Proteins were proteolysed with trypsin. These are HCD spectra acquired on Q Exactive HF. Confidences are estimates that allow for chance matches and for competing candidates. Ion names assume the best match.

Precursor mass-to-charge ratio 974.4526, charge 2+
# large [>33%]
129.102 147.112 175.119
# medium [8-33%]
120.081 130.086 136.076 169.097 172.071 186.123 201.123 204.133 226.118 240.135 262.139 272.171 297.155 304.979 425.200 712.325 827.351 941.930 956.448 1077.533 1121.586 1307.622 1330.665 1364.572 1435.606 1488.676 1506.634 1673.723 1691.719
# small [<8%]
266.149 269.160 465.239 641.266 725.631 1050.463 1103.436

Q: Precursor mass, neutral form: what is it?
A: 1946.891 Da, found by subtracting 1.00728 from the m/z and multiplying the difference by 2.

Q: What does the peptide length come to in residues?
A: Residues: 18.

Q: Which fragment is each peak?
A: [(147.11, "y1"), (262.14, "y2"), (425.20, "y3"), (641.27, "y5"), (712.33, "y6"), (827.35, "y7"), (1103.44, "y9"), (1364.57, "y12"), (1435.61, "y13"), (1506.63, "y14"), (1691.72, "y16"), (1121.59, "b11"), (1307.62, "b13"), (129.10, "y1-H2O"), (130.09, "y1-NH3"), (1673.72, "y16-H2O"), (186.12, "int(KG)"), (120.08, "Imm-F"), (136.08, "Imm-Y")]

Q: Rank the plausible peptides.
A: KKGQAAGGFFEDASEYDK (very high, 99%)

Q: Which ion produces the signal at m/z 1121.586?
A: Ion: b11. m/z: 1121.586. Corresponds to the first 11 residues (KKGQAAGGFFE), charge 1+.